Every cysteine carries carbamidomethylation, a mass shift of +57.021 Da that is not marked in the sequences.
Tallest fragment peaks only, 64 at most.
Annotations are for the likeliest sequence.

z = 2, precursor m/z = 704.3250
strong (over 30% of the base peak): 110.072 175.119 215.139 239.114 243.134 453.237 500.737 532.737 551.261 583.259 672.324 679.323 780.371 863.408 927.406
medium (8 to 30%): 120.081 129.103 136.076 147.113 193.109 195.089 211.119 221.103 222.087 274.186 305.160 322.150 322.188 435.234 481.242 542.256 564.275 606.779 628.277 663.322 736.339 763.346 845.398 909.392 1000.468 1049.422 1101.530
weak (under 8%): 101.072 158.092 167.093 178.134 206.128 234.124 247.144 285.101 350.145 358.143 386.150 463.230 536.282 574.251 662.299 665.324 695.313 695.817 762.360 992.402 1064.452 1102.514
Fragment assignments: 110.072 [immonium H], 120.081 [immonium F], 158.092 [y1-NH3], 175.119 [y1], 211.119 [int. TH-CO], 215.139 [a2], 221.103 [int. TH-H2O], 239.114 [int. TH], 243.134 [b2], 285.101 [int. HM(+15.99)], 305.160 [y2-NH3], 322.188 [y2], 358.143 [int. PEM], 386.150 [int. THM(+15.99)], 463.230 [b4-H2O], 481.242 [b4], 500.737 [y8-CH4SO++], 532.737 [y8++], 551.261 [y9-CH4SO++], 564.275 [b5-CH4SO], 574.251 [y9-H2O++], 583.259 [y9++], 628.277 [b5], 662.299 [y5-NH3], 665.324 [b6-CH4SO], 672.324 [precursor-CH4SO++], 679.323 [y5], 695.313 [precursor-H2O++], 695.817 [precursor-NH3++], 762.360 [y6-H2O], 763.346 [y6-NH3], 780.371 [y6], 863.408 [y7-CH4SO], 909.392 [y7-H2O], 927.406 [y7], 1000.468 [y8-CH4SO]
Leading candidate: LETHM(+15.99)TPEMFR
ID confidence: 0.99
Precursor mass error: +2.3 ppm
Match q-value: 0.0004
Neutral mass: 1406.635 Da

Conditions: The sample comes from Homo sapiens. Digestion enzyme: trypsin. Instrument: Q Exactive, HCD.